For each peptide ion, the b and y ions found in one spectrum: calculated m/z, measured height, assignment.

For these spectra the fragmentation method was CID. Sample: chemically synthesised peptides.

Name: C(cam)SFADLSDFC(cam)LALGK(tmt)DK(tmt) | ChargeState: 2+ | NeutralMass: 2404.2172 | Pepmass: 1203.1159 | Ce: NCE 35
# mz,abundance,label
376.28,31,y1
694.29,8,b6
755.45,100,y9^2
812.96,15,y10^2
856.48,15,y11^2
896.35,8,b8
905.58,31,y4
913.02,92,y12^2
970.53,8,y13^2
1015.48,15,b16^2
1018.67,23,y5
1043.41,8,b9
1079.58,23,y15^2
1089.70,31,y6
1123.10,38,y16^2
1362.82,15,y8
1387.57,15,b12
1509.89,8,y9
1624.91,8,y10
1711.95,15,y11

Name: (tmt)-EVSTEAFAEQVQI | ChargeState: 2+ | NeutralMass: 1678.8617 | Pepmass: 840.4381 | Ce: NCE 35
# mz,abundance,label
260.16,12,y2
359.23,15,y3
458.28,15,b2
487.29,12,y4
545.31,8,b3
616.33,15,y5
646.36,8,b4
687.37,31,y6
775.40,100,b5
846.44,27,b6
905.47,15,y8
993.51,88,b7
1064.55,58,b8
1135.56,4,y10
1193.59,69,b9
1222.59,8,y11
1321.66,27,y12
1420.72,100,b11

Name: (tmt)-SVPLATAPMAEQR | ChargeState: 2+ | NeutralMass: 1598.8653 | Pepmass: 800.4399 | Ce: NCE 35
# mz,abundance,label
303.18,9,y2
317.20,22,b1
416.27,40,b2
487.74,2,y9^2
503.26,2,y4
544.28,3,y10^2
592.81,4,y11^2
626.41,16,b4
634.30,2,y5
642.34,5,y12^2
697.44,14,b5
731.35,15,y6
869.53,15,b7
903.44,12,y8
974.47,12,y9
1087.56,5,y10
1097.62,3,b9
1168.66,3,b10
1184.61,100,y11
1283.68,6,y12
1297.70,13,b11
1425.76,4,b12

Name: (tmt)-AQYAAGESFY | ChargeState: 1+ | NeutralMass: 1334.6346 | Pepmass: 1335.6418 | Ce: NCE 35
# mz,abundance,label
429.27,35,b2
592.33,58,b3
663.37,81,b4
673.28,3,y6
734.40,70,b5
744.32,4,y7
791.42,33,b6
920.47,100,b7
1007.50,58,b8
1035.44,1,y9
1154.57,28,b9

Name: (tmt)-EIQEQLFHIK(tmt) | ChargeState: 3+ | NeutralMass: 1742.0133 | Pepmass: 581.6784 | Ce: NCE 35
# mz,abundance,label
313.71,38,y3^2
359.21,7,b1
376.28,90,y1
387.25,15,y4^2
443.79,8,y5^2
472.30,19,b2
489.36,100,y2
507.82,7,y6^2
572.34,10,y7^2
600.36,30,b3
626.42,70,y3
627.84,63,b8^2
636.37,2,y8^2
684.38,28,b9^2
692.91,6,y9^2
729.40,25,b4
773.49,28,y4
857.46,43,b5
886.57,5,y5
970.54,33,b6
1117.61,36,b7

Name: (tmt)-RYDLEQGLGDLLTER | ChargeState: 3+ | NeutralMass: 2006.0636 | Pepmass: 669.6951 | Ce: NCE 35
# mz,abundance,label
304.16,1,y2
332.68,50,b3^2
386.27,2,b1
389.23,5,b4^2
405.21,5,y3
518.29,31,y4
546.29,32,b7^2
631.38,58,y5
664.36,2,b3
688.85,100,b10^2
729.88,1,y13^2
745.40,18,b11^2
746.40,10,y6
777.45,2,b4
801.94,16,b12^2
803.43,34,y7
852.46,3,b13^2
906.49,6,b5
916.51,14,y8
973.53,16,y9
1034.55,2,b6
1091.57,3,b7
1101.59,5,y10
1230.63,2,y11
1343.72,10,y12

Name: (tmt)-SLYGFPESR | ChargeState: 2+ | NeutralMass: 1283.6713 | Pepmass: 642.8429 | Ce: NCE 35
# mz,abundance,label
244.63,3,y4^2
262.15,89,y2
317.20,18,b1
318.16,1,y5^2
428.20,6,y7^2
430.29,21,b2
488.25,16,y4
593.35,28,b3
635.31,22,y5
650.37,23,b4
692.34,20,y6
797.44,83,b5
855.40,26,y7
894.49,2,b6
968.48,12,y8
1023.53,100,b7
1110.57,11,b8